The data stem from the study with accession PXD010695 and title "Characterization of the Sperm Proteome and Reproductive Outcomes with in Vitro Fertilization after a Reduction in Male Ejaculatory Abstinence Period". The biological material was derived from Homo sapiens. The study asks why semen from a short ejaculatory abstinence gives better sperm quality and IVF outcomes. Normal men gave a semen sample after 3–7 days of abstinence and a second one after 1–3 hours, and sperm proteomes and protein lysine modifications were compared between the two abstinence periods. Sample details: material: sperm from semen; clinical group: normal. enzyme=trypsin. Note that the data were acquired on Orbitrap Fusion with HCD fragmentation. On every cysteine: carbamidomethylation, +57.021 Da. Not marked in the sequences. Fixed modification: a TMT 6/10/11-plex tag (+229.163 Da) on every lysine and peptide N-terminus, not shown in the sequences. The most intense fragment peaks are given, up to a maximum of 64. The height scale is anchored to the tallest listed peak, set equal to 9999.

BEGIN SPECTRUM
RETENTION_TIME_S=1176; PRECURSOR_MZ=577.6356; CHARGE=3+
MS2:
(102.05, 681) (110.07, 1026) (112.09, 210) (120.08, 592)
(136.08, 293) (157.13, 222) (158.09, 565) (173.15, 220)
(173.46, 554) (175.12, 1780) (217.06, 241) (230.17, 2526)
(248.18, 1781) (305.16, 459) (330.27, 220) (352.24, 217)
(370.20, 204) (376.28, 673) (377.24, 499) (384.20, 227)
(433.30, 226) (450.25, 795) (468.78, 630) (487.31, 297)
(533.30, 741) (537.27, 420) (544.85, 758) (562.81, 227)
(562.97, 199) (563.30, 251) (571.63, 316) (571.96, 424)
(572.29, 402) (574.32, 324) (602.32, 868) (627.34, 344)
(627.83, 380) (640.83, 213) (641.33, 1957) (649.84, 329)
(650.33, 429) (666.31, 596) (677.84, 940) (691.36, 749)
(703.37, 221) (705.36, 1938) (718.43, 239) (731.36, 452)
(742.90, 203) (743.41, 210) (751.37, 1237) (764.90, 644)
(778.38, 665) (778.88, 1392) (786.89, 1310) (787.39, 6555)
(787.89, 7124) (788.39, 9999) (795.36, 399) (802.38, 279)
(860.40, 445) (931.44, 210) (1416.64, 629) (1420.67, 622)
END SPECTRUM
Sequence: FCEEKEQFR (prob. 99%)
PTMs: only the fixed ones
Chemical formula: C71[13C]8H121N17[15N]2O22S
Theoretical neutral mass: 1729.8863 Da
Precursor mass error: -0.8 ppm
Intensity explained: 27%
Bonds covered: 7 of 8
Protein match: Golgi-associated RAB2 interactor protein 6 (GARIN6, Q8NEG0)
Position in protein: 211-219
Stretches of unproven order: K5-E6
Fragment annotation:
mz,ion
230.17,intact tag
641.33,b6^2
705.36,b7^2
175.12,y1
677.84,y8^2
450.25,y3
533.30,y6^2
102.05,imm E
468.78,y5^2
666.31,b3
120.08,imm F
158.09,y1-NH3
377.24,b1
305.16,y2-NH3
571.96,prec-NH3^3
537.27,b2
795.36,b4
571.63,prec-H2O^3
112.09,imm R-NH3